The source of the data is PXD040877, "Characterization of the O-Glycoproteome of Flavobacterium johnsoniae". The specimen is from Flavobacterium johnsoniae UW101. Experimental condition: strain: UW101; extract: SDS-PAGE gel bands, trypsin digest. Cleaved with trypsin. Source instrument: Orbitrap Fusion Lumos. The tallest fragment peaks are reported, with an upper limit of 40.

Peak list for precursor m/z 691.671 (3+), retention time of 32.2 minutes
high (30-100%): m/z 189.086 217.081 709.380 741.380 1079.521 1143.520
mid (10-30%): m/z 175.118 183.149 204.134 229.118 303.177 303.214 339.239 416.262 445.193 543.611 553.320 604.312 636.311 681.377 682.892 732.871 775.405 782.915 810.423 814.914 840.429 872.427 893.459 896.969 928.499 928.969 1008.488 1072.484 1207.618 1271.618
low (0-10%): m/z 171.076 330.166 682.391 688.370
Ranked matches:
* SELDFPLKADM[Oxidation]EQHIQR [99%]
Molecular formula: C89H141N25O30S
Calculated monoisotopic mass: 2071.9997 Da
Precursor neutral mass: 2071.991 Da
Order not fixed by the main ion series: S1-E2, P6-L7, D10-M11
Assignments:
b2: 217.081
y12++: 741.380
a2: 189.086
y12-CH4SO++: 709.380
y9: 1143.520
y9-CH4SO: 1079.521
y13++: 814.914
y15++: 928.969
y13-CH4SO++: 782.915
y10++: 636.311
y4: 553.320
y14++: 872.427
y8-CH4SO: 1008.488
y1: 175.118
y2: 303.177
internal-PLK: 339.239
y15-CH4SO++: 896.969
y8: 1072.484
y3: 416.262
y14-CH4SO++: 840.429
y7-CH4SO: 893.459
b4: 445.193
y5: 681.377
y10-CH4SO++: 604.312
internal-LD: 229.118
y12-NH3++: 732.871
y6: 810.423
y10-CH4SO: 1207.618
y10: 1271.618
b3: 330.166